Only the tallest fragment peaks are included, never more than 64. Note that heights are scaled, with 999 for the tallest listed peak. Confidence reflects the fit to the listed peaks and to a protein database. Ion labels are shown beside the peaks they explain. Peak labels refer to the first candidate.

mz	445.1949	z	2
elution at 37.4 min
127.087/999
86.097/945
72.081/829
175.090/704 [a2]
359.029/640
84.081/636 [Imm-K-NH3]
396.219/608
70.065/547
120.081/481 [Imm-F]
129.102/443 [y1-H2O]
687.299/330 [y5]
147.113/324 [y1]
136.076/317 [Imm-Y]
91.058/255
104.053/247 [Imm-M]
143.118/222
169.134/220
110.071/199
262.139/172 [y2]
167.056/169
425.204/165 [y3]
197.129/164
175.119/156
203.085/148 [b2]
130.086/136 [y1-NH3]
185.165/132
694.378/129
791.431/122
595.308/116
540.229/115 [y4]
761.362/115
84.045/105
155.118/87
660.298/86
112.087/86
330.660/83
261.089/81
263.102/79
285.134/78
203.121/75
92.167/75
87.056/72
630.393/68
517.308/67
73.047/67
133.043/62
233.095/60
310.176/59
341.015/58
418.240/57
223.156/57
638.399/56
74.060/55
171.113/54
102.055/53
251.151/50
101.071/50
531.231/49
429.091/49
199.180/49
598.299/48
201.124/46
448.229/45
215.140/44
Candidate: AMFDYDK
Reliability: very strong, 99%
Formula: C40H56N8O13S
Monoisotopic mass: 888.3688 Da
Precursor mass error: +7.3 ppm
Backbone bonds with an ion: 5 of 6
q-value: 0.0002
Species: Mus musculus
Measured neutral mass: 888.375 Da
Order not shown by the fragments: A1-M2

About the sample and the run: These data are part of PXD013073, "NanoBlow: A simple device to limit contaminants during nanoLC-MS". The sample was obtained from Mus musculus. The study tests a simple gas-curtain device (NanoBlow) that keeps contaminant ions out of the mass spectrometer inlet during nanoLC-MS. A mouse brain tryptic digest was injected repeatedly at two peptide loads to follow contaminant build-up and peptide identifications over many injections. Sample details: material: brain tryptic digest; dose: 100 ng peptide injected. Digest: trypsin. The mass spectrometer used was Q Exactive, with HCD as the fragmentation method.